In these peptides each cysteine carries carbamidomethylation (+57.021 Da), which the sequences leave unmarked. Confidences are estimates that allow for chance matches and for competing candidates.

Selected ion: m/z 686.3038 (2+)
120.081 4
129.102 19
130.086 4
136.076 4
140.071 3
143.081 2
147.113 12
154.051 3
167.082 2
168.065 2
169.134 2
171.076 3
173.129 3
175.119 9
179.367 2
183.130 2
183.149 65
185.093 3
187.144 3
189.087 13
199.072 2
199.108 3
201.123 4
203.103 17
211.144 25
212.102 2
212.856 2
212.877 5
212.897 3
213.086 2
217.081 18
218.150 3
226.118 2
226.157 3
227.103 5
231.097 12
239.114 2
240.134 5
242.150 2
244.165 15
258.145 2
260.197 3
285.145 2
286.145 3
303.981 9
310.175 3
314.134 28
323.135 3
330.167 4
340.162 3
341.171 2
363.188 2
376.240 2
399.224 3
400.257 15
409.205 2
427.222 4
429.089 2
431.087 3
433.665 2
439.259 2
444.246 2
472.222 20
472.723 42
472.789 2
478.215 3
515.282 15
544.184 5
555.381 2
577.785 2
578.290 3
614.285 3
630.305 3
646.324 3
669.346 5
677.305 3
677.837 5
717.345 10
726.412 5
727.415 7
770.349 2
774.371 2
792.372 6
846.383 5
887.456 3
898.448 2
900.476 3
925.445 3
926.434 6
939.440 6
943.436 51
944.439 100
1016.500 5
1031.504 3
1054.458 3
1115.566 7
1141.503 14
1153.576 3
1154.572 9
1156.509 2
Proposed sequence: TESDFSNLDSEK 90%
Modified residues: none | Chemical formula: C56H86N14O26 | Precursor mass error: +6.8 ppm | From protein: tRNA N(3)-cytidine methyltransferase METTL8, mitochondrial (METTL8, Q9H825) | Species: Homo sapiens | Neutral mass: 1370.593 Da
Peak labels: 147.11 -> y1, 363.19 -> y3, 478.22 -> y4, 792.37 -> y7, 939.44 -> y8, 1054.46 -> y9, 1141.50 -> y10, 231.10 -> b2, 129.10 -> y1-18, 130.09 -> y1-17, 258.15 -> y2-18, 774.37 -> y7-18, 213.09 -> b2-18, 203.10 -> a2, 120.08 -> imm F

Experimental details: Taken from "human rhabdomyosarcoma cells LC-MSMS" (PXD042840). Organism: Homo sapiens. Cells lysed in 8 M urea, reduced, alkylated with iodoacetamide, trypsin digested, C18 desalted; nanoLC on C18 column, Q Exactive HF-X, positive DDA top 40 HCD, m/z 350-1500, label-free. Sample details: strain: RD cell line; EV-A71 strain H; material: cells; medium: DMEM with 2% FBS; treatment: EV-A71 infection + Pien Tze Huang; dose: 20 µg/mL Pien Tze Huang; MOI 0.01; time: 24 h. Digest: trypsin. Fragment ions were generated by HCD.